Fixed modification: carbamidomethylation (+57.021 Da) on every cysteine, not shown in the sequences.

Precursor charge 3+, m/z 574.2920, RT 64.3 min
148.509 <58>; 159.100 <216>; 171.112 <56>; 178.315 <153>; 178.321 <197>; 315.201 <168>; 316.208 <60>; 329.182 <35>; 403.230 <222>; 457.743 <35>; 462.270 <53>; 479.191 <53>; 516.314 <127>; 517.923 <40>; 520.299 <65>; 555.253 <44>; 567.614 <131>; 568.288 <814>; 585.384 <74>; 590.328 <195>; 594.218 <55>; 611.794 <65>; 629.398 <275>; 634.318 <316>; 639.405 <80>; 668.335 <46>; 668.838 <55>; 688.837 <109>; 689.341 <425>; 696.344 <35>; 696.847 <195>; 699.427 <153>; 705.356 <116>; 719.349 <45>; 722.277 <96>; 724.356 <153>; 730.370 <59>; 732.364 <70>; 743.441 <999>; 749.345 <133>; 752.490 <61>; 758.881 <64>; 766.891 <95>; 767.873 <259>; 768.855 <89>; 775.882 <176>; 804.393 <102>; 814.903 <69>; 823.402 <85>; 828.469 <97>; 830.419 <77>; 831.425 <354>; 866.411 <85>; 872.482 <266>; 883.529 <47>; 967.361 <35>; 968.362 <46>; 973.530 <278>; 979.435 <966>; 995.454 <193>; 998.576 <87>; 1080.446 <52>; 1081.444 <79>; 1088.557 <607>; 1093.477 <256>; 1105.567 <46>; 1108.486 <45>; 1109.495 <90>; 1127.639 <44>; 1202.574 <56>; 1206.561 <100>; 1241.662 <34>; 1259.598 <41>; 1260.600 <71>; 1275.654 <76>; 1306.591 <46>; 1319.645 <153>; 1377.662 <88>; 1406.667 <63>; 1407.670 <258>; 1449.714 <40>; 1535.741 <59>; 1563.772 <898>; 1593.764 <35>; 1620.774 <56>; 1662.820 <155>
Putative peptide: LGSAGLLNETDDGFRR
Confidence: confident
Modified residues: none | Molecular formula: C72H117N23O26 | Calculated mass: 1719.8540 Da | Mass error: +0.1 ppm | Backbone bonds with an ion: 14 of 15 | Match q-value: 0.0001 | Neutral mass: 1719.854 Da
Peak annotations: 743.441 [c8], 979.435 [z8], 1563.772 [c15], 568.288 [parent-H2O(3+)], 1088.557 [c11], 634.318 [z5], 973.530 [c10], 629.398 [c7], 872.482 [c9], 767.873 [z14(2+)], 1407.670 [c14], 1093.477 [z9], 403.230 [c5], 159.100 [z1], 696.847 [y12(2+)], 995.454 [y8], 775.882 [y14(2+)], 315.201 [z2], 1319.645 [z11], 724.356 [z13(2+)], 749.345 [z6], 516.314 [c6], 688.837 [z12(2+)], 804.393 [y15(2+)], 1206.561 [z10], 1109.495 [y9], 866.411 [y7], 1260.600 [c13], 732.364 [y13(2+)], 611.794 [y10(2+)], 520.299 [z4+H], 1406.667 [c14-H], 316.208 [z2+H], 1535.741 [z14+H], 1202.574 [c12-H], 171.112 [b2], 668.838 [y11(2+) 13C], 462.270 [z3], 668.335 [y11(2+)], 555.253 [y9(2+)], 1259.598 [c13-H], 329.182 [b4]

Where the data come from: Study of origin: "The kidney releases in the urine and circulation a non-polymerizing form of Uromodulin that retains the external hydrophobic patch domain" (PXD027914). The protease used was trypsin. Precursor fragmentation: EThcD.